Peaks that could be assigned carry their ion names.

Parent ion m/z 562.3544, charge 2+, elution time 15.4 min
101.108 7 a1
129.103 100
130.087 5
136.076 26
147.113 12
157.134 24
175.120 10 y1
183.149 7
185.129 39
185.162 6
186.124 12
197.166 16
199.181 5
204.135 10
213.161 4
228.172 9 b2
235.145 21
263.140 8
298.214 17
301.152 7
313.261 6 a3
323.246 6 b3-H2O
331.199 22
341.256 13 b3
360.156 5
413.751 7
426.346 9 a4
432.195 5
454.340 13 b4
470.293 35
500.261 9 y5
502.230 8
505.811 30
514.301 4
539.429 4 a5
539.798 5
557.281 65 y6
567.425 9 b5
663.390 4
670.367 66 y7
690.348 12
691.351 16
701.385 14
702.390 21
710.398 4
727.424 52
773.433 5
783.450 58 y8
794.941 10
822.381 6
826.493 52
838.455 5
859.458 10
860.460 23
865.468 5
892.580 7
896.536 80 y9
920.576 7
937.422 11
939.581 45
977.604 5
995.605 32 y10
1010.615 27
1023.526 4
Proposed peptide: KVIILGGGPNR
Reliability: 0.99
Not ruled out: none
Chemical formula: C50H90N16O13; Calculated mass: 1122.6873 Da; Error: +6.2 ppm; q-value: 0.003; From protein: Carbamoyl phosphate synthase large chain (carB, Q72FQ1); Residues the ladder does not order: G7-N10
Looks chimeric with: IALVGRPNVGK/2 at m/z 562.35, with y1 147.113, b2 185.129, y2 204.135, b3 298.214, y5 514.301, y7 727.424, y8 826.493, b9 920.576, y9 939.581, y10 1010.615

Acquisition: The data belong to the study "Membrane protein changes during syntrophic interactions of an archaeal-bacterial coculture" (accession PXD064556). The study covers Nitratidesulfovibrio vulgaris str. Hildenborough and Methanococcus maripaludis S2. The digest was prepared with trypsin. Fragmentation by HCD; spectra measured on Orbitrap Exploris 480.